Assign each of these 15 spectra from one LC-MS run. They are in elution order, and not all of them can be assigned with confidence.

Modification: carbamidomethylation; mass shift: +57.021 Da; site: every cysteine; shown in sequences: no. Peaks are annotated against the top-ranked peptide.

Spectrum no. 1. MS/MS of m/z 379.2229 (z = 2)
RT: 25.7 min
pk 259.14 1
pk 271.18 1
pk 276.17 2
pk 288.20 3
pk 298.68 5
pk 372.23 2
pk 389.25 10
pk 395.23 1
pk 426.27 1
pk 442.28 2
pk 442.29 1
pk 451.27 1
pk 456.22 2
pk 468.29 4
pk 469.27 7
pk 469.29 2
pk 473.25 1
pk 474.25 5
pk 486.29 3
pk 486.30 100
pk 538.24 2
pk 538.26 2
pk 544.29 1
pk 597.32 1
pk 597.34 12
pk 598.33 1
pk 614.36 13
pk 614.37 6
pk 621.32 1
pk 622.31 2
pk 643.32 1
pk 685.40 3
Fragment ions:
mz,ion
288.20,y2 +IR
389.25,y3 +T
486.30,y4 +P
614.36,y5 +Q
685.40,y6 +A
271.18,y2-NH3
372.23,y3-NH3
468.29,y4-H2O
469.27,y4-NH3
597.34,y5-NH3
298.68,y5-H2O++
Interpretation: AAQPTIR isolated at M+1
ID confidence: 0.99
Modified residues: none; Precursor neutral mass: 756.431 Da (M+1 peak)

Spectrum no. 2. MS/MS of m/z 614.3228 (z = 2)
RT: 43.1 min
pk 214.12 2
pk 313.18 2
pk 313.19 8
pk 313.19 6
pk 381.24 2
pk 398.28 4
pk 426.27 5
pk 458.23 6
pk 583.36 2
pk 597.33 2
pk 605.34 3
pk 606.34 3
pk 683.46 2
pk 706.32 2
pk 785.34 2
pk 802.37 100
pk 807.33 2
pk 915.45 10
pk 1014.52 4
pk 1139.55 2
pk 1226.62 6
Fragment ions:
mz,ion
802.37,y7
915.45,y8 +I
458.23,y8++
1014.52,y9 +V
214.12,b2 +VN
313.19,b3 +V
426.27,b4 +I
785.34,y7-NH3
398.28,a4
Interpretation: VNVIPNTEGER
ID confidence: 0.85
Could also be: something unlisted (0.15)
Modified residues: none; Precursor neutral mass: 1226.631 Da

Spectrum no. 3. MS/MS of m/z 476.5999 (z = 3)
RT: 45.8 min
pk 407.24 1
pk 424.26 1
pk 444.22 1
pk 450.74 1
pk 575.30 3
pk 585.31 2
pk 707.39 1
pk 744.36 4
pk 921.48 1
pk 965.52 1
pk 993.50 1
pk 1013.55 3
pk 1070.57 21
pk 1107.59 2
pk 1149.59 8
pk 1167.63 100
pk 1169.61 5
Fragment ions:
mz,ion
744.36,y7
450.74,y8++ +R
1013.55,y9 +I
1070.57,y10 +G
1167.63,y11 +P
444.22,y4-NH3
Interpretation: FIPGIRPGEQSAR
ID confidence: 0.90
Modified residues: none; Precursor neutral mass: 1426.778 Da

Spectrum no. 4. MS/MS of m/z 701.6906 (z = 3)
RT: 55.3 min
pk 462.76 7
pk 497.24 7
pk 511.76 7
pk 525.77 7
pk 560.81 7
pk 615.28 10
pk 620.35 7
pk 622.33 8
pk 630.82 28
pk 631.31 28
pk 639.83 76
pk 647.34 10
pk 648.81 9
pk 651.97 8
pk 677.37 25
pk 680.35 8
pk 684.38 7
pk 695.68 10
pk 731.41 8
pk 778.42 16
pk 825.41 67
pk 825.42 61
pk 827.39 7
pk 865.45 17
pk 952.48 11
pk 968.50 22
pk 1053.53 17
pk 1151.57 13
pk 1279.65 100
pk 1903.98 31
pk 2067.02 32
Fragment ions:
mz,ion
620.35,y5
677.37,y6 +G
778.42,y7 +T
865.45,y8 +S
952.48,y9 +S
1053.53,y10 +T
639.83,y12++ +PQ
1903.98,y18
615.28,b6
825.41,b8 +PI
525.77,b10++ +PQ
1151.57,b11 +T
630.82,y12-H2O++
631.31,y12-NH3++
695.68,parent-H2O+++
Interpretation: AQGDKDPIPQTSSTGFANLR
ID confidence: 0.90
Modified residues: none; Precursor neutral mass: 2102.050 Da

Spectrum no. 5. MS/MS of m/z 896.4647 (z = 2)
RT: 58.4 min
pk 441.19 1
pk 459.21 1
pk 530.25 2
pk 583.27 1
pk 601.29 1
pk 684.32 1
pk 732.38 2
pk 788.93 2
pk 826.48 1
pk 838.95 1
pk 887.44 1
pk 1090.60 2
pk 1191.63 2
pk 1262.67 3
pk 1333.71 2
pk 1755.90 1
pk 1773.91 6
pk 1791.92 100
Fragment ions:
mz,ion
826.48,y7
1090.60,y9 +TY
1191.63,y10 +T
1262.67,y11 +A
1333.71,y12 +A
838.95,y15++ +TLE
459.21,b4
530.25,b5 +A
601.29,b6 +A
441.19,b4-H2O
583.27,b6-H2O
684.32,b7-H2O
887.44,parent-H2O++
1791.92,parent
Interpretation: N[+0.9840]TLEAATTYNHTLITK
ID confidence: 0.85
Could also be: something unlisted (0.15)
Modified residues: deamidation on N1; Precursor neutral mass: 1790.915 Da

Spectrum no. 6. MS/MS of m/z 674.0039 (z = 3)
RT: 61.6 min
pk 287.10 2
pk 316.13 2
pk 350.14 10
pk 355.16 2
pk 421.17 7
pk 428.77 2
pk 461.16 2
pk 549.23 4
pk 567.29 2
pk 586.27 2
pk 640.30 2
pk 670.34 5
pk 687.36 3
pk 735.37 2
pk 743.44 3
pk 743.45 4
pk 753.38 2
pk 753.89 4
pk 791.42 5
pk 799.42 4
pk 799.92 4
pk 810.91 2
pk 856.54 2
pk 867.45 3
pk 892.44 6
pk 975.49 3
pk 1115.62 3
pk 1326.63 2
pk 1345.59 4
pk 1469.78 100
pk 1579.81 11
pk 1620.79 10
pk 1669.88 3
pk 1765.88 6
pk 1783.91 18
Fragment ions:
mz,ion
743.44,y6
856.54,y7 +L
428.77,y7++
1115.62,y9 +CV
1469.78,y13
799.42,y14++ +Q
1783.91,y16 +DA
892.44,y16++
350.14,b3 +SFD
421.17,b4 +A
549.23,b5 +Q
1579.81,y14-H2O
1765.88,y16-H2O
355.16,int. PGEA
799.92,y14++ isotope
Interpretation: SFDAQPGEACVLTLRPEK isolated at M+2
ID confidence: 0.90
Modified residues: only the fixed ones; Precursor neutral mass: 2018.990 Da (M+2 peak)

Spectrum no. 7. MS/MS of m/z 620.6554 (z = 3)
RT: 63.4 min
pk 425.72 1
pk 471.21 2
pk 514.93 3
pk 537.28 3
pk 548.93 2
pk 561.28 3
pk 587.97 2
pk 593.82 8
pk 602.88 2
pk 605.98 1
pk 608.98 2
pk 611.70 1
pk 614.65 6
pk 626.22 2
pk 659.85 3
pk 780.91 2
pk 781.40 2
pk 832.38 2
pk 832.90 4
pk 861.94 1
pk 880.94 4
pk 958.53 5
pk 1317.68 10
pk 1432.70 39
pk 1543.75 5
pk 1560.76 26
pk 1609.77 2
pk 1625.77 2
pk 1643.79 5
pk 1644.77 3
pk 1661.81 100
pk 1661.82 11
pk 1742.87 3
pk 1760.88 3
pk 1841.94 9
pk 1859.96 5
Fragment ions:
mz,ion
561.28,y5
958.53,y8 +QLR
537.28,y9++ +D
593.82,y10++ +I
1317.68,y11 +M
1432.70,y12 +D
1560.76,y13 +Q
1661.81,y14 +T
1760.88,y15 +V
880.94,y15++
1543.75,y13-NH3
1643.79,y14-H2O
1644.77,y14-NH3
1742.87,y15-H2O
614.65,parent-H2O+++
1859.96,parent
Interpretation: VVTQDMIDQLRPGMTR
ID confidence: 0.99
Modified residues: none; Precursor neutral mass: 1858.944 Da

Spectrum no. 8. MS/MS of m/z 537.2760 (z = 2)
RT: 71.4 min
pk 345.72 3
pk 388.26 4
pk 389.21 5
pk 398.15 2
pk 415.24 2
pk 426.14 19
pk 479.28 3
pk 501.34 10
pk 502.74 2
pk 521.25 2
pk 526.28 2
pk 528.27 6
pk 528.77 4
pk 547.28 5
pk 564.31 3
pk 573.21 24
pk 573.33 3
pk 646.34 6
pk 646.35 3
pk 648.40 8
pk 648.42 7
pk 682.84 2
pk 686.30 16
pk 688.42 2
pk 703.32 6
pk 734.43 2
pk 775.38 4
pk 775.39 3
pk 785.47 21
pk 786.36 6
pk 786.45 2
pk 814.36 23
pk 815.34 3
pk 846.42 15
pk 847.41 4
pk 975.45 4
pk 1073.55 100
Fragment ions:
mz,ion
388.26,y3 +QIK
501.34,y4 +L
648.40,y5 +F
785.47,y6 +H
426.14,b3 +[+27.9949]-MEH
573.21,b4 +F
686.30,b5 +L
814.36,b6 +Q
398.15,a3
786.36,a6
528.27,parent-H2O++
528.77,parent-NH3++
1073.55,parent
526.28,int. HFLQ
Interpretation: [+27.9949]-MEHFLQIK
ID confidence: 0.45
Could also be: [+27.9949]-MEHFIQIK (0.45)
Leucine and isoleucine cannot be told apart here.
Precursor neutral mass: 1072.537 Da

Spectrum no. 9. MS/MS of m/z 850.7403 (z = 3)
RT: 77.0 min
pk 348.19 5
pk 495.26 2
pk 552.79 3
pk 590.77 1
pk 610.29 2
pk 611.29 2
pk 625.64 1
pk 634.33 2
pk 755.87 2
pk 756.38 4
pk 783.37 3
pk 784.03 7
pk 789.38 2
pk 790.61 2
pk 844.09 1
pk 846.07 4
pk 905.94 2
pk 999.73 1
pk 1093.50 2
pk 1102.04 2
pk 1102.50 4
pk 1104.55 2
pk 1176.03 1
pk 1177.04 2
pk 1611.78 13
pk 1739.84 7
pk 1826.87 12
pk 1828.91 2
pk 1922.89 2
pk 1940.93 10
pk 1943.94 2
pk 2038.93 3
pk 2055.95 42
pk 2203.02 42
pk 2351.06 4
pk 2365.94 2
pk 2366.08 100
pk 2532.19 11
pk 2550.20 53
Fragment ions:
mz,ion
552.79,y10++
634.33,y11++ +Y
755.87,y13++ +GW
1611.78,y14 +T
1739.84,y15 +Q
1826.87,y16 +S
1940.93,y17 +N
2055.95,y18 +D
2203.02,y19 +F
2366.08,y20 +Y
348.19,b3 +AIY
495.26,b4 +F
610.29,b5 +D
1922.89,y17-H2O
2038.93,y18-NH3
1093.50,y19-NH3++
2550.20,parent
Interpretation: AIYFDNSQTGWYLGMDKDGQLK
ID confidence: 0.90
Modified residues: none; Precursor neutral mass: 2549.199 Da

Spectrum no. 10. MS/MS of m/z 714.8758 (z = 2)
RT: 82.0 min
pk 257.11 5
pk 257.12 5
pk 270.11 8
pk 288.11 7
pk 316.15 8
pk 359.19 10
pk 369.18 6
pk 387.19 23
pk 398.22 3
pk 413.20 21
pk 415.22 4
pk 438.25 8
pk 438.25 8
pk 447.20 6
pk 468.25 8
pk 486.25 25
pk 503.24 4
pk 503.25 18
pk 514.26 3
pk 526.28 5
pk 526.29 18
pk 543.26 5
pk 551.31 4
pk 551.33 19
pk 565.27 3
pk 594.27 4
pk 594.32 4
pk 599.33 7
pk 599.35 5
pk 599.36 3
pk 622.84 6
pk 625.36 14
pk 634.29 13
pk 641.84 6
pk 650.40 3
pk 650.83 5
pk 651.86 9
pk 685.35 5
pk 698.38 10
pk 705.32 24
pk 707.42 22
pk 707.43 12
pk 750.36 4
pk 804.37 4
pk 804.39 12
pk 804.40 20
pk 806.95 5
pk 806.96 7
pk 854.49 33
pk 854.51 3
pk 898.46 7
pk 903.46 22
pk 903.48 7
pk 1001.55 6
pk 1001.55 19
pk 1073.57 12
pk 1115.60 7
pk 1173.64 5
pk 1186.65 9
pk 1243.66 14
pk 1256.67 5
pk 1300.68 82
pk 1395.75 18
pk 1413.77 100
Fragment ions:
mz,ion
503.25,y5
634.29,y6 +M
705.32,y7 +A
804.39,y8 +V
903.46,y9 +V
1073.57,y11 +GL
1186.65,y12 +I
413.20,b4
526.29,b5 +L
625.36,b6 +V
270.11,int. PDG
Interpretation: [+27.9949]-DVIGLVVAMPDGSK
ID confidence: 0.90
Modified residues: formylation on the N-terminus; Precursor neutral mass: 1427.737 Da

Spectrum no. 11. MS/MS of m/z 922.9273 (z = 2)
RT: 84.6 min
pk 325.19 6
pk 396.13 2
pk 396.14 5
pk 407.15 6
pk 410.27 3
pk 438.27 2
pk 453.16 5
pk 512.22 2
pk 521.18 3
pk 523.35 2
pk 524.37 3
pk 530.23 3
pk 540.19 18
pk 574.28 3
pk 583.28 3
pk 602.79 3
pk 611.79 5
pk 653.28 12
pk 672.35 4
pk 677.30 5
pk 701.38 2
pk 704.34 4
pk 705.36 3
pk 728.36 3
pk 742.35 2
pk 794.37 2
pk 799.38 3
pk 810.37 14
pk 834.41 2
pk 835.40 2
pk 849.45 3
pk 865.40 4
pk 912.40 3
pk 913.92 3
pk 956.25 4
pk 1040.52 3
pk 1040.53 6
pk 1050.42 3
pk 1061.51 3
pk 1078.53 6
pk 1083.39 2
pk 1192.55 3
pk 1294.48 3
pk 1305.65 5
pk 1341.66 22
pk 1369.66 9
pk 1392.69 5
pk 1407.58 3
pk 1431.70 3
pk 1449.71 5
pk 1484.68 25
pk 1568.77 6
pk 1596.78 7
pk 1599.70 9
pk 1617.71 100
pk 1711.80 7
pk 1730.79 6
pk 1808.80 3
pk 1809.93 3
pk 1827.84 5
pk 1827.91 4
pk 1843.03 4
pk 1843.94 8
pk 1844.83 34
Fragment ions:
mz,ion
396.14,y3 +FDD
453.16,y4 +G
540.19,y5 +S
653.28,y6 +L
1050.42,y9 +HEM
1294.48,y11 +DE
1407.58,y12 +I
1617.71,y14 +PL
1730.79,y15 +L
325.19,b3 +NLP
438.27,b4 +L
1061.51,b9
1192.55,b10 +M
1305.65,b11 +L
1392.69,b12 +S
1449.71,b13 +G
1596.78,b14 +F
1711.80,b15 +D
1599.70,y14-H2O
1431.70,b13-H2O
410.27,a4
1568.77,a14
913.92,parent-H2O++
1844.83,parent
407.15,int. SGFD
705.36,int. PLIDEH
Interpretation: NLPLIDEHEMLSGFDD
ID confidence: 0.99
Modified residues: none; Precursor neutral mass: 1843.840 Da

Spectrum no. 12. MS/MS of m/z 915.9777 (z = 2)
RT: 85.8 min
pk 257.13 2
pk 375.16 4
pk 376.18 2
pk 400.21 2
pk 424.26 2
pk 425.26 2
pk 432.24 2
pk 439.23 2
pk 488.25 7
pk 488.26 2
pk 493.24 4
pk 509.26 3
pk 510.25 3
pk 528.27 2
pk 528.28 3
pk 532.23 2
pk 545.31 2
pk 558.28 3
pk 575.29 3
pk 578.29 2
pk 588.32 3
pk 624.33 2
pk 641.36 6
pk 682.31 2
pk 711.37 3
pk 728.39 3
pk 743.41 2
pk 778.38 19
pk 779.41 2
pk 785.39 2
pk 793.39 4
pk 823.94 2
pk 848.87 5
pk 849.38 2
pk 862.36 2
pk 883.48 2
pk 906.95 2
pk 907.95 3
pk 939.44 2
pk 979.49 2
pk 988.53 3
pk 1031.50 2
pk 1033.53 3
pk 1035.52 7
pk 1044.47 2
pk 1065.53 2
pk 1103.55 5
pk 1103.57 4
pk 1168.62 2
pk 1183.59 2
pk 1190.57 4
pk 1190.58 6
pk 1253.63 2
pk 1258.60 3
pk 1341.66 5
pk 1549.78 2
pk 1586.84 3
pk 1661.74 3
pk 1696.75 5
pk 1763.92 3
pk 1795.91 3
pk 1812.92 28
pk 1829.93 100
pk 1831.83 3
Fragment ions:
mz,ion
432.24,y3 +WAR
545.31,y4 +L
988.53,y9
1103.55,y10 +N[+0.9840]
1190.58,y11 +S
528.28,b6
641.36,b7 +L
728.39,b8 +S
779.41,y15-NH3++
439.23,b5-H2O
624.33,b7-NH3
711.37,b8-NH3
939.44,b11-H2O
906.95,parent-H2O++
Interpretation: QGALSALSN[+0.9840]GGLSELWAR
ID confidence: 0.90
Modified residues: deamidation on N9; Precursor neutral mass: 1829.941 Da

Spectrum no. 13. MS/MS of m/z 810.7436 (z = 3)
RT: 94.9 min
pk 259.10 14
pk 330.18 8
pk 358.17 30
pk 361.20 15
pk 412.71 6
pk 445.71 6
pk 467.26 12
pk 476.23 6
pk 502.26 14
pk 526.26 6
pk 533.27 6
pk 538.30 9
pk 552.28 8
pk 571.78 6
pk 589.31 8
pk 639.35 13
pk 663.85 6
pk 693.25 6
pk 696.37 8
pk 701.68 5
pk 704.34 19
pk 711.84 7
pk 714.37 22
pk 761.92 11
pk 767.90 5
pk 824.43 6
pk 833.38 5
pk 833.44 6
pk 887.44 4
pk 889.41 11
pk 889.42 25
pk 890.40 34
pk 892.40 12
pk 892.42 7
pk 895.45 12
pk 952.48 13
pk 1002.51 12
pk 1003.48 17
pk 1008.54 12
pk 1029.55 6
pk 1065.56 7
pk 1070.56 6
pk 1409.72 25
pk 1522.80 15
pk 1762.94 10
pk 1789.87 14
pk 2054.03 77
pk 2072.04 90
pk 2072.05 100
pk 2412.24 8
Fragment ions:
mz,ion
361.20,y2 +WR
476.23,y3 +N[+0.9840]
589.31,y4 +L
704.34,y5 +D
833.38,y6 +E
890.40,y7 +G
445.71,y7++
1003.48,y8 +I
711.84,y12++
259.10,b3 +NSG
358.17,b4 +V
526.26,b6 +PA
639.35,b7 +L
696.37,b8 +G
824.43,b9 +Q
895.45,b10 +A
1008.54,b11 +L
1065.56,b12 +G
887.44,y16-H2O++
1409.72,b15-H2O
1522.80,b16-H2O
330.18,a4
538.30,int. PALGQA
Interpretation: NSGVPALGQALGFNTIGEDLN[+0.9840]WR
ID confidence: 0.99
Modified residues: deamidation on N21; Precursor neutral mass: 2429.209 Da

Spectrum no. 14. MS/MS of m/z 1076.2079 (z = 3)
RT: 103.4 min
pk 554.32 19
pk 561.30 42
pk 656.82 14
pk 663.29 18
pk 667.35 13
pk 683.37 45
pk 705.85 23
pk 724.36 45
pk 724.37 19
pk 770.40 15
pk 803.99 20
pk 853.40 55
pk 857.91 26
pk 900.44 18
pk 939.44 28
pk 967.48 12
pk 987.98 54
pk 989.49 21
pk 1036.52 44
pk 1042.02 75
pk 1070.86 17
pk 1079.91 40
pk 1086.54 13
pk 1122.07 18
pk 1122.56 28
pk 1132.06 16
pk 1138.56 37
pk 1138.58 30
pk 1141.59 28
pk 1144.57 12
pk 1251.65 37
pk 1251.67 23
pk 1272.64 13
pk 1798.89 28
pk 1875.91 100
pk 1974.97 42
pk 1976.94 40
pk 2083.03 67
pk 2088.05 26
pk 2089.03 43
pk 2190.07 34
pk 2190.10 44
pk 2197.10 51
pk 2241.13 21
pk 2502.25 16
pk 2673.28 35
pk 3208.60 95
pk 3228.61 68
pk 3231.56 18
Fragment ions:
mz,ion
561.30,y5
724.36,y6 +Y
853.40,y7 +E
1138.58,y10 +TAL
1251.65,y11 +I
900.44,y16++
2083.03,y19 +PSV
1042.02,y19++
2197.10,y20 +N
2673.28,y24
554.32,b7
683.37,b8 +E
770.40,b9 +S
1144.57,b12 +LM[+15.9949]N
2089.03,b21
2190.07,b22 +T
667.35,y12-NH3++
Interpretation: VAGGVAVESLM[+15.9949]NPSVN[+0.9840]GNYVITALEYDLASR
ID confidence: 0.60
Could also be: VAGGVAVESLM[+15.9949]NPSVNGN[+0.9840]YVITALEYDLASR (0.20); something unlisted (0.20)
The peaks do not settle the modification site.
Precursor neutral mass: 3225.602 Da

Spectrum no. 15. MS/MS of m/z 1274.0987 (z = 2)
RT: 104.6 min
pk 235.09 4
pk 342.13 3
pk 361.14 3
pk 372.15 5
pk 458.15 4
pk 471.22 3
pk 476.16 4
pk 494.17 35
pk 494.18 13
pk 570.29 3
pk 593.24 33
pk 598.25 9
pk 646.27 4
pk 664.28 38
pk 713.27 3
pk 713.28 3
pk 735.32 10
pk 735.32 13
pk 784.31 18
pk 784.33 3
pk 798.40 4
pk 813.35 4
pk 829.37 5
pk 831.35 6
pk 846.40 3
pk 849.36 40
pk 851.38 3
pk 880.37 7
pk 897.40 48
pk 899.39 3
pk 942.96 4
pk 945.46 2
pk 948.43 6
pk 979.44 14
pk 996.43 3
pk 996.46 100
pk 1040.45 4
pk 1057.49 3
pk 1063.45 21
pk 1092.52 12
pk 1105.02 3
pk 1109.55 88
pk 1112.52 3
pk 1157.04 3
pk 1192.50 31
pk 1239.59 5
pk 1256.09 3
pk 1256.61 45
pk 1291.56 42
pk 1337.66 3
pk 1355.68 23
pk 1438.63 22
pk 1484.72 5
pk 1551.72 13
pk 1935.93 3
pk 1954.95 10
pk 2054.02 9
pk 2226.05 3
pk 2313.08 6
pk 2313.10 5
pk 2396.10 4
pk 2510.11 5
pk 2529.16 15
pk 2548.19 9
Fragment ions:
mz,ion
235.09,y2 +TD
494.17,y5 +DGS
593.24,y6 +V
664.28,y7 +A
735.32,y8 +A
849.36,y9 +N
948.43,y10 +V
1063.45,y11 +D
1192.50,y12 +E
1291.56,y13 +V
1438.63,y14 +F
1551.72,y15 +L
372.15,b3 +NQE
598.25,b5 +PE
713.28,b6 +D
784.31,b7 +A
897.40,b8 +L
996.46,b9 +V
1109.55,b10 +L
1256.61,b11 +F
1355.68,b12 +V
1484.72,b13 +E
1954.95,b18
2054.02,b19 +V
2226.05,b21 +DG
2313.10,b22 +S
361.14,y4-H2O
476.16,y5-H2O
646.27,y7-H2O
831.35,y9-H2O
880.37,b8-NH3
979.44,b9-NH3
1092.52,b10-NH3
1239.59,b11-NH3
1337.66,b12-H2O
2396.10,b23-H2O
Interpretation: NQEPEDALVLFVEDVNAAVDGSTD
ID confidence: 0.99
Modified residues: none; Precursor neutral mass: 2546.183 Da

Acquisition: Digestion of the proteins employed trypsin. MS instrument: timsTOF HT.